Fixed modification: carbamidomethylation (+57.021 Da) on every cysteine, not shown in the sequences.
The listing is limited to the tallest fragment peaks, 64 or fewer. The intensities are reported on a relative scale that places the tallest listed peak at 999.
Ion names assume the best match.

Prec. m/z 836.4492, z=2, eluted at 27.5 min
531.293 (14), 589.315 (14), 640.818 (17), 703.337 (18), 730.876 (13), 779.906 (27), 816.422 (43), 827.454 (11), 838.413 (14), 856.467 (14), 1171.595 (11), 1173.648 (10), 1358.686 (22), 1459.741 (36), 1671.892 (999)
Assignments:
* 531.29 = y4
* 703.34 = y6
* 779.91 = y14^2+
* 816.42 = y7
* 1358.69 = y12
* 1459.74 = y13
* 1671.89 = p
First choice: IVTADDKLIDGQVER, probability 0.90
Modifications: none
Formula: C71H122N20O26
Monoisotopic mass: 1670.8839 Da
Mass error: -0.0 ppm
Backbone bonds with an ion: 6 of 14
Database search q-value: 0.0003
Neutral mass: 1670.884 Da

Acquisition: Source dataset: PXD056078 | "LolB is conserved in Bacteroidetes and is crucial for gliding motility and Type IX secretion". The specimen is from Flavobacterium johnsoniae. Digest: trypsin. The spectra were recorded on timsTOF Pro.